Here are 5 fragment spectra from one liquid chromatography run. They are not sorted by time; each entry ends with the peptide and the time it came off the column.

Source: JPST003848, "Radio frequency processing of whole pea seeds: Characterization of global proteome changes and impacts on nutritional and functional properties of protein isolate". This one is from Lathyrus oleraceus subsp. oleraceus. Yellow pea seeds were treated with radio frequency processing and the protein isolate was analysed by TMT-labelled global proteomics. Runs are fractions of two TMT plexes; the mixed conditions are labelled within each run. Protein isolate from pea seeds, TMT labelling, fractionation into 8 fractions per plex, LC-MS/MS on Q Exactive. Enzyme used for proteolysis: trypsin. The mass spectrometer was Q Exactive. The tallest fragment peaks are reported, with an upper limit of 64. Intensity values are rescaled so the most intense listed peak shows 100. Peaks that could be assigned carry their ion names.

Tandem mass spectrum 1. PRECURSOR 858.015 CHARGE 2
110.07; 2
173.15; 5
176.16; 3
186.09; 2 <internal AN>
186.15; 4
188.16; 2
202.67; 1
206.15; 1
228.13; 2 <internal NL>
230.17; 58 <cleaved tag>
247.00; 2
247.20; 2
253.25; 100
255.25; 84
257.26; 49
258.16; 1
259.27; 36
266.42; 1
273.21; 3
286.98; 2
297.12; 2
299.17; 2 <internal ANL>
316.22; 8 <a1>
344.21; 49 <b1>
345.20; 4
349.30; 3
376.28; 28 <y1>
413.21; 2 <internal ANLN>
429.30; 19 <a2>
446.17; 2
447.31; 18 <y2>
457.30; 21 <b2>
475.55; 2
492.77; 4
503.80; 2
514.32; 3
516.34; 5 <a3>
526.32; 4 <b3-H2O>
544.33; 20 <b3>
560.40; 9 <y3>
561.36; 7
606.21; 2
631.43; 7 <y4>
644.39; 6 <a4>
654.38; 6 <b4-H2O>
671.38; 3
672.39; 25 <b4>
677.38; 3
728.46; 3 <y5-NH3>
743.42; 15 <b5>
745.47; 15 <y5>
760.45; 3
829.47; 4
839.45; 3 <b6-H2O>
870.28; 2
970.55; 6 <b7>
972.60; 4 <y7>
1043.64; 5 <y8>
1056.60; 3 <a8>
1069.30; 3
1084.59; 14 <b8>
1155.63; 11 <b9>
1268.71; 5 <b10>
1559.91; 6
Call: [+229.1629]-NLSQANLNALAK[+229.1629] 0.99
Elution time: 53.7 minutes

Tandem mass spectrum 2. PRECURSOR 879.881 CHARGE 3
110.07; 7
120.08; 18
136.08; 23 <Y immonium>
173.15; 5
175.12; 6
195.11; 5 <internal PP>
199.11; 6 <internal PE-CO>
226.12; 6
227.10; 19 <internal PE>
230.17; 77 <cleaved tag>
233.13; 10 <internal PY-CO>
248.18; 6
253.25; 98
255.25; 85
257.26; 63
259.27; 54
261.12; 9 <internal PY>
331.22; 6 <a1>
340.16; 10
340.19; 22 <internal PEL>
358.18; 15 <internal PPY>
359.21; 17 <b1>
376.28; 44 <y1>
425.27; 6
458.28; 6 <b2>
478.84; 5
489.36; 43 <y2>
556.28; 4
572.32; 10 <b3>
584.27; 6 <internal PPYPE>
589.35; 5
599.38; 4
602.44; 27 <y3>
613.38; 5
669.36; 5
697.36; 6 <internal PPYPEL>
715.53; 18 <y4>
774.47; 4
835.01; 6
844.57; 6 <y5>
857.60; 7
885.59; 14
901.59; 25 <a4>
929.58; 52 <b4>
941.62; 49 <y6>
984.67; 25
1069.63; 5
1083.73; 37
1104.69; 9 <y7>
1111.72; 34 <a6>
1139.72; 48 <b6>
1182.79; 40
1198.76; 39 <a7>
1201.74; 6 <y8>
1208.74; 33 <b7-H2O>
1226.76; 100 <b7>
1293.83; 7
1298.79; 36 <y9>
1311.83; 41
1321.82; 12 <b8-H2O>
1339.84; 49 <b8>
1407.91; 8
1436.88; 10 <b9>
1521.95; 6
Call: [+229.1629]-EVNK[+229.1629]PLSLPPYPELILK[+229.1629] 0.99
Elution time: 76.1 minutes

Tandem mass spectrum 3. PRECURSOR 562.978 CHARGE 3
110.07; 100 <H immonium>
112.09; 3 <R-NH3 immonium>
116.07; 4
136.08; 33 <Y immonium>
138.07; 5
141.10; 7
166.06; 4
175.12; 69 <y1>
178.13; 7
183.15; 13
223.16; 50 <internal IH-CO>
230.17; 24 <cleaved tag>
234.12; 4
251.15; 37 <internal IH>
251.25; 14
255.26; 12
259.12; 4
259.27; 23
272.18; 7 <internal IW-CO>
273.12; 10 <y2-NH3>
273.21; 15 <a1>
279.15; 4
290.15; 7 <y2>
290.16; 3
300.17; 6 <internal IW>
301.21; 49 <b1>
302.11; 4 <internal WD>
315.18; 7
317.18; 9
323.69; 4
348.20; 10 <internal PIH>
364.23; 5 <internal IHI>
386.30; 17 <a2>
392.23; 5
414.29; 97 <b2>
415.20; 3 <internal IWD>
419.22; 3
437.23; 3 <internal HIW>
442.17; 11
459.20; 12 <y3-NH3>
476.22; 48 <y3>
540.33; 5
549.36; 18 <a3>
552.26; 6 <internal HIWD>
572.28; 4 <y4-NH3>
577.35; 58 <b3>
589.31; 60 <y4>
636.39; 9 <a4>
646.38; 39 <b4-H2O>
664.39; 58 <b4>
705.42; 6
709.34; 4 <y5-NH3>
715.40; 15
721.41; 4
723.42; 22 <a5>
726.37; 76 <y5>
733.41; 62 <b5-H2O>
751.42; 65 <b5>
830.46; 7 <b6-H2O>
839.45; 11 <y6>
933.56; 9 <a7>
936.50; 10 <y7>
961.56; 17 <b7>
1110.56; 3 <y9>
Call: [+229.1629]-ALYSSPIHIWDR 0.99
Elution time: 57.6 minutes

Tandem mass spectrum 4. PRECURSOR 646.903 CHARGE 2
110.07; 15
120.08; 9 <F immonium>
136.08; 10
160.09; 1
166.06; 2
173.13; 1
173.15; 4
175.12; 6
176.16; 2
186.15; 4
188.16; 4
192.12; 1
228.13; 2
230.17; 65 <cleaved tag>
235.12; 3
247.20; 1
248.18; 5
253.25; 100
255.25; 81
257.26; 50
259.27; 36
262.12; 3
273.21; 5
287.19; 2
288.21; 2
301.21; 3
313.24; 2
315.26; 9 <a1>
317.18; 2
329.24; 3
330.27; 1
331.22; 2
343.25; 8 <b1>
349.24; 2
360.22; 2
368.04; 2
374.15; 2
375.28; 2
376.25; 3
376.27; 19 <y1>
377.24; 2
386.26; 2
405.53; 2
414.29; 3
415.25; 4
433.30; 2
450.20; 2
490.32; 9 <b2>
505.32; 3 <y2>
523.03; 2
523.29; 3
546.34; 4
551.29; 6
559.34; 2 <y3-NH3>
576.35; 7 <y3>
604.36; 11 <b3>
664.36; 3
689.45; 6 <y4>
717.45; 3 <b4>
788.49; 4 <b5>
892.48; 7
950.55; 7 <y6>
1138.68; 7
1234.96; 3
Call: [+229.1629]-IFNLAEK[+229.1629] 0.99
Elution time: 58.9 minutes

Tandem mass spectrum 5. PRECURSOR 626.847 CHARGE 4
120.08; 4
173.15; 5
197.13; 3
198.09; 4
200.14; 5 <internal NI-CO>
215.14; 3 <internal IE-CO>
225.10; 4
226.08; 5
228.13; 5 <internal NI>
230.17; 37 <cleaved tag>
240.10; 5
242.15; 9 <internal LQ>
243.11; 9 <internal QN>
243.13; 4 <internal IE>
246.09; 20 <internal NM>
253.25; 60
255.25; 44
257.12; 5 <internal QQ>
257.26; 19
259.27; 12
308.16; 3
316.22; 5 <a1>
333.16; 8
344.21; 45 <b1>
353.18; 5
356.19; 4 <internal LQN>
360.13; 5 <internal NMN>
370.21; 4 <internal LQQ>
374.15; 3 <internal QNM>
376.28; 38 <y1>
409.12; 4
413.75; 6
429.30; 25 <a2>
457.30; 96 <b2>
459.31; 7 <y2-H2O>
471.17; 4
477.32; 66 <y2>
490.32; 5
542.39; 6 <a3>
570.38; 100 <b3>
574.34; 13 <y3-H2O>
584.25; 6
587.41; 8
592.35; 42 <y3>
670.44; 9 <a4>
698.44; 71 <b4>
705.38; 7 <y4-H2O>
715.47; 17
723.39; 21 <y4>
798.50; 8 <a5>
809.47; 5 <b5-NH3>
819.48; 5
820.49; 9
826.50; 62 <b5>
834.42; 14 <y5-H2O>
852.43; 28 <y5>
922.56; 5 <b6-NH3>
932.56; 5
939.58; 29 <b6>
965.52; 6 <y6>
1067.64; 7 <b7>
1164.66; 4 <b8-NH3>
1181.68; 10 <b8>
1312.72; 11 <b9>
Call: [+229.1629]-NILQQLQNMNIIEMDTK[+229.1629] 0.99
Elution time: 86.8 minutes